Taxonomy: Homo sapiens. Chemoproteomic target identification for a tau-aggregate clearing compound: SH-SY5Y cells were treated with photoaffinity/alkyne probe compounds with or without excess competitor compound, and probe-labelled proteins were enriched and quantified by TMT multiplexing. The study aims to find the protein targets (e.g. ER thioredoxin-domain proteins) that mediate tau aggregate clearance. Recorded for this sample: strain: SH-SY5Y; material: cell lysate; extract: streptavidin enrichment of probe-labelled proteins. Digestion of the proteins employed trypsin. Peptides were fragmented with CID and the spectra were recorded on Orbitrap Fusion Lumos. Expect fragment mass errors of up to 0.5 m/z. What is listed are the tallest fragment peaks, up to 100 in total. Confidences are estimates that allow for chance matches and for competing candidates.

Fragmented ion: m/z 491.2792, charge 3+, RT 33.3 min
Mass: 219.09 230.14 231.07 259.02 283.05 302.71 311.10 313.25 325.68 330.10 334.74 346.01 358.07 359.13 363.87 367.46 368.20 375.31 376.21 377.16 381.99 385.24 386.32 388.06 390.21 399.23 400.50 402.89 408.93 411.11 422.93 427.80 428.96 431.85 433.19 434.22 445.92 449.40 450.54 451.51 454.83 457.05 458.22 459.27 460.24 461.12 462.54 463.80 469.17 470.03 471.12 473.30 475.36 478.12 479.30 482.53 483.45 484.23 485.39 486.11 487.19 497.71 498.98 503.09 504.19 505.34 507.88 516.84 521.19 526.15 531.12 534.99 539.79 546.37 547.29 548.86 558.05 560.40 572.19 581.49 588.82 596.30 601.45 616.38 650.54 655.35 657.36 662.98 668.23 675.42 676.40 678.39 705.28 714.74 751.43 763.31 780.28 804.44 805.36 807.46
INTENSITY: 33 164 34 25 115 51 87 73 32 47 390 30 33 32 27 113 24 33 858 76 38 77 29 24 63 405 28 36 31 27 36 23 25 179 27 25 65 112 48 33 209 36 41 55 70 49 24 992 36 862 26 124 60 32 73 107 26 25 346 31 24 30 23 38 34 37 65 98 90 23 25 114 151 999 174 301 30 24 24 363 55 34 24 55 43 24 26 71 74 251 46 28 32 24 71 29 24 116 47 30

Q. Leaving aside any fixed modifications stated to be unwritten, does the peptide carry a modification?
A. Yes (oxidation on M1, a TMT 6/10/11-plex tag on K3 and a TMT 6/10/11-plex tag on K8).

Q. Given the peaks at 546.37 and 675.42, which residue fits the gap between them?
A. gap=129.05; residue=glutamate (E); residue mass=129.04

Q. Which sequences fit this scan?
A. M[Oxidation]YK[TMT6plex]EEGLK[TMT6plex]
How sure: 99%
Not ruled out: nothing close

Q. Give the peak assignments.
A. 283.05 = a2, 311.10 = b2, 334.74 = b3²⁺, 376.21 = y1, 377.16 = y1+i, 399.23 = b4²⁺, 454.83 = b5-H2O²⁺, 463.80 = b5²⁺, 485.39 = precursor-H2O³⁺, 539.79 = b7-H2O²⁺, 546.37 = y3, 547.29 = y3+i, 548.86 = b7²⁺, 581.49 = y6²⁺, 675.42 = y4, 676.40 = y4+i, 804.44 = y5, 805.36 = y5+i

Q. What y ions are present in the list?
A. y1, y3, y4, y5 and y6.

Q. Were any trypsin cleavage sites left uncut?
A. missed=1; after K3.